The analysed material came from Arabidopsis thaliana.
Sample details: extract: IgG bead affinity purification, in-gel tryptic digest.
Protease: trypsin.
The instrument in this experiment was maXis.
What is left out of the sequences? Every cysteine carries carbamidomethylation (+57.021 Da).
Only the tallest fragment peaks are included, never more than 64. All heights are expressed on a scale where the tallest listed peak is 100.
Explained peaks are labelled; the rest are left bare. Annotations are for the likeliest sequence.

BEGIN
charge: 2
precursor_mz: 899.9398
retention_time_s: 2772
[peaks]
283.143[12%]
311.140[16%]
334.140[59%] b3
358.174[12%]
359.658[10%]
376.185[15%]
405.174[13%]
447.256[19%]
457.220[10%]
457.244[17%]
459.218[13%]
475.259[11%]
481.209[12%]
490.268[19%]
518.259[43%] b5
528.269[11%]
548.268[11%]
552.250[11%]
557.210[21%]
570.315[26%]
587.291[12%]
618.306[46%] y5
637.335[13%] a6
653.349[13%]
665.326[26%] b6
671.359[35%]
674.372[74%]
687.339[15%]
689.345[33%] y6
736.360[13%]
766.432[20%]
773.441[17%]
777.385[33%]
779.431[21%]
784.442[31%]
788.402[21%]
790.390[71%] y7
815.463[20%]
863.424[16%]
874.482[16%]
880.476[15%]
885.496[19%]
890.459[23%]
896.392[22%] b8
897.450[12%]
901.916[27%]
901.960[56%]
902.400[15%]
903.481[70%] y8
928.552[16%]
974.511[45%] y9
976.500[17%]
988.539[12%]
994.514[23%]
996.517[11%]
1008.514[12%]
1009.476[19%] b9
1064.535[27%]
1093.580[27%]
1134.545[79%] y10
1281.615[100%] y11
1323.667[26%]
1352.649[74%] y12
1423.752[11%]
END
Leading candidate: FGEIAFCAITADEQVK (0.99)
Molecular formula: C80H123N19O26S
Share of listed intensity explained: 42%
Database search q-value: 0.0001
Residues the ladder does not order: F1-E3, D12-K16